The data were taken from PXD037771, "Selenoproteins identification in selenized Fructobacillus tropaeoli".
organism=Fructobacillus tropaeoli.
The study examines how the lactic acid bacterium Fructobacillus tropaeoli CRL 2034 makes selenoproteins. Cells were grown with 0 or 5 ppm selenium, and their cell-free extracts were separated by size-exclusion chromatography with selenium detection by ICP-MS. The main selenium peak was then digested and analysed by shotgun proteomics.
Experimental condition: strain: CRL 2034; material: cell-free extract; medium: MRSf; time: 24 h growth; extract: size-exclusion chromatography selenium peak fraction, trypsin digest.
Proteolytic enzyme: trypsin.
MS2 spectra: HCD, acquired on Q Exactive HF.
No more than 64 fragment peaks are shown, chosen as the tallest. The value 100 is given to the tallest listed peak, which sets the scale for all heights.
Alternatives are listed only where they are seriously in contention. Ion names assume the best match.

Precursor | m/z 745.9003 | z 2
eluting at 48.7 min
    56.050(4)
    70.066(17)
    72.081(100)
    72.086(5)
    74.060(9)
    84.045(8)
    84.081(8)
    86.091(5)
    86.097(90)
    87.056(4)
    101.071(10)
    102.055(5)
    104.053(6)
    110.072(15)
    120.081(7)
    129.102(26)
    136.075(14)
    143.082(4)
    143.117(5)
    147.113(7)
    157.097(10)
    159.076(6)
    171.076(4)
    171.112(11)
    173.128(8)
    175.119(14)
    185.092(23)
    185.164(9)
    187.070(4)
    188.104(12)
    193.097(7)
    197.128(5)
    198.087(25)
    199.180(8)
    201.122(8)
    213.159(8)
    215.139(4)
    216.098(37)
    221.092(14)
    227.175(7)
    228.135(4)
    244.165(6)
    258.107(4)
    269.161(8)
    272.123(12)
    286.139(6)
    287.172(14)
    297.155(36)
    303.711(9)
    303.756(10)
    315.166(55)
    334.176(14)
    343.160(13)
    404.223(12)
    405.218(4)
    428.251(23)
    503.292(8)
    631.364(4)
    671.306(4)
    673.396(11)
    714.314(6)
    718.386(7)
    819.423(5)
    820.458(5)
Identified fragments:
V immonium 72.081
L/I immonium 86.097
b3 315.166
b2 216.098
b3-H2O 297.155
b2-H2O 198.087
b4 428.251
a3 287.172
y1 175.119
y4 404.223
a2 188.104
LG internal 171.112
VI-CO internal 185.164
T immonium 74.060
TV internal 201.122
VI internal 213.159
II-CO internal 199.180
TV-CO internal 173.128
y7 718.386
II internal 227.175
M immonium 104.053
LG-CO internal 143.117
y8 819.423
NL internal 228.135
a1 87.056
Top candidate: NTVIIMTSNLGATR
Reliability: secure, 99%
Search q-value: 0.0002 | From protein: ATP-binding subunit ClpA (ClpA) (FTRO_0050940, A0A3F3H046) | Location: 658-671 | Taxon: Fructobacillus tropaeoli | Order taken from the database: N1-T2, I5-M6, S8-L10, G11-T13